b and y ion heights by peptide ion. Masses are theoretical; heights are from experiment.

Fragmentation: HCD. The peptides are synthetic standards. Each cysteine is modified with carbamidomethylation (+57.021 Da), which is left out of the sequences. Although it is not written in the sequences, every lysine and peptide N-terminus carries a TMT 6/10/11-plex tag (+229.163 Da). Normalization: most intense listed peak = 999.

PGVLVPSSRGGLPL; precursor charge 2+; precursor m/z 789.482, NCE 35
1349.810|229 (b_12)
1251.742|146 (y_13)
1194.720|62 (y_12)
1095.652|333 (y_11)
982.568|291 (y_10)
966.582|42 (b_8)
883.500|833 (y_9)
879.550|62 (b_7)
786.447|21 (y_8)
699.415|42 (y_7)
695.465|999 (b_5)
675.409|208 (b_12++)
626.375|21 (y_13++)
618.867|104 (b_11++)
612.383|21 (y_6)
596.397|833 (b_4)
590.356|21 (b_10++)
561.845|166 (b_9++)
483.313|708 (b_3)
384.244|312 (b_2)
229.155|728 (y_2)
132.102|146 (y_1)

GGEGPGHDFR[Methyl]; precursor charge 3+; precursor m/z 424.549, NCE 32
799.385|30 (y_7)
742.363|50 (y_6)
684.351|420 (b_6)
645.310|400 (y_5)
627.330|40 (b_5)
588.289|190 (y_4)
530.277|999 (b_4)
473.256|440 (b_3)
468.722|120 (b_8++)
451.230|440 (y_3)
411.209|40 (b_7++)
400.196|160 (y_7++)
371.685|180 (y_6++)
344.213|130 (b_2)
336.203|789 (y_2)
323.159|60 (y_5++)
294.648|539 (y_4++)
287.192|30 (b_1)
189.135|150 (y_1)

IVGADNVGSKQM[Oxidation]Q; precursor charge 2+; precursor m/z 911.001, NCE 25
1136.593|666 (y_8)
923.482|333 (y_6)
898.520|333 (b_7)
837.966|666 (b_12++)
764.448|333 (b_11++)
685.408|999 (b_5)
442.323|666 (b_2)
343.254|666 (b_1)

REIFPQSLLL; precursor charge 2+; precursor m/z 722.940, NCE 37
1200.694|70 (b_8)
1087.610|110 (b_7)
1059.609|50 (y_9)
1000.578|50 (b_6)
775.466|110 (b_4)
670.413|20 (y_6)
657.393|160 (b_9++)
628.398|40 (b_3)
600.851|500 (b_8++)
544.309|999 (b_7++)
515.314|40 (b_2)
500.793|460 (b_6++)
436.763|110 (b_5++)
386.271|30 (b_1)
245.186|130 (y_2)
132.102|20 (y_1)

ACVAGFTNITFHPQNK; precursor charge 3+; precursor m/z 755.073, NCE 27
1411.724|40 (b_11)
1264.656|40 (b_10)
1163.608|40 (b_9)
1100.605|30 (y_7)
1050.524|50 (b_8)
999.557|30 (y_6)
982.007|20 (y_15++)
936.481|40 (b_7)
901.991|10 (y_14++)
887.451|10 (b_14++)
852.489|110 (y_5)
835.433|80 (b_6)
823.422|10 (b_13++)
816.938|30 (y_12++)
774.895|330 (b_12++)
715.430|999 (y_4)
714.893|20 (y_10++)
688.365|60 (b_5)
664.370|20 (y_9++)
631.344|40 (b_4)
618.377|60 (y_3)
607.348|20 (y_8++)
560.306|50 (b_3)
550.806|70 (y_7++)
500.282|60 (y_6++)
490.319|70 (y_2)
461.238|30 (b_2)
426.748|210 (y_5++)
376.276|60 (y_1)
358.219|190 (y_4++)
301.207|50 (b_1)

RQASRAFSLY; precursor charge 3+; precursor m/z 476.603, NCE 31
1042.532|91 (y_9)
914.473|114 (y_8)
843.436|23 (y_7)
756.404|23 (y_6)
623.865|613 (b_9++)
567.323|908 (b_8++)
523.806|114 (b_7++)
450.272|23 (b_6++)
414.754|114 (b_5++)
386.271|68 (b_1)
295.165|136 (y_2)
257.669|45 (b_2++)
193.639|159 (b_1++)
182.081|999 (y_1)

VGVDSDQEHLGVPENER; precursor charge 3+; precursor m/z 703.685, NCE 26
1196.574|20 (b_9)
1179.575|20 (y_10)
1059.516|380 (b_8)
1050.533|80 (y_9)
967.968|60 (b_16++)
930.473|90 (b_7)
913.474|370 (y_8)
890.908|40 (y_16++)
846.426|40 (b_14++)
802.414|240 (b_6)
800.390|929 (y_7)
755.350|130 (y_13++)
743.368|90 (y_6)
733.378|549 (b_12++)
687.387|30 (b_5)
683.844|490 (b_11++)
655.333|539 (b_10++)
654.321|100 (y_11++)
644.300|629 (y_5)
600.355|160 (b_4)
598.791|999 (b_9++)
590.291|50 (y_10++)
547.247|10 (y_4)
525.770|230 (y_9++)
485.328|40 (b_3)
418.204|60 (y_3)
329.239|30 (b_1)
175.119|70 (y_1)